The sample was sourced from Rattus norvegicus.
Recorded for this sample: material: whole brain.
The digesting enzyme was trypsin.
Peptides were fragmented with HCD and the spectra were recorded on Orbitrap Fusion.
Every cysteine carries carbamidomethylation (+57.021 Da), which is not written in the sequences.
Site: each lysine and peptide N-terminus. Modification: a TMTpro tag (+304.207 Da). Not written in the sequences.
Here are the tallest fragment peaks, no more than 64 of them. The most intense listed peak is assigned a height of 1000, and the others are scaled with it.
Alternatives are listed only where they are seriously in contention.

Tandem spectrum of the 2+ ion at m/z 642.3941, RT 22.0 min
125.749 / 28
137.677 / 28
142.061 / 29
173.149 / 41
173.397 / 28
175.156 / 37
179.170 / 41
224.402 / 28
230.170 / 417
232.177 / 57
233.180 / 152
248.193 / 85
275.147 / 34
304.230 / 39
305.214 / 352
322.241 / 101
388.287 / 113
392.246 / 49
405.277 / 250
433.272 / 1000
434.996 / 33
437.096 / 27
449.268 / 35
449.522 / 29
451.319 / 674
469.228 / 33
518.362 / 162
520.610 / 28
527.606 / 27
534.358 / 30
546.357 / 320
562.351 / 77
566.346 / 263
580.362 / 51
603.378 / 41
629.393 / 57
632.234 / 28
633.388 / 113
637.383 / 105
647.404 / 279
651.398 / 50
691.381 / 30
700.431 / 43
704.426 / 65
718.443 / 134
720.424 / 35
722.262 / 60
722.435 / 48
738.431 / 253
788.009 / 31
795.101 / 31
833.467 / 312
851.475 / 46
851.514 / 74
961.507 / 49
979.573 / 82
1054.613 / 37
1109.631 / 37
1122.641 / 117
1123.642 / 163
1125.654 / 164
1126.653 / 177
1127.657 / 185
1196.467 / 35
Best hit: SGLAAEK (98%)
Mods: only the fixed ones; Calculated mass: 1282.7742 Da; Mass error: -0.4 ppm; Explained intensity: 24%; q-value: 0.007; Protein match: Cytoskeleton-associated protein 5 (Ckap5, A0A8I6ALB1)
Identified fragments:
- 305.214: cleaved tag
- 392.246: b1
- 449.268: b2
- 451.319: y1
- 534.358: a3
- 562.351: b3
- 580.362: y2
- 633.388: b4
- 651.398: y3
- 704.426: b5
- 722.435: y4
- 833.467: b6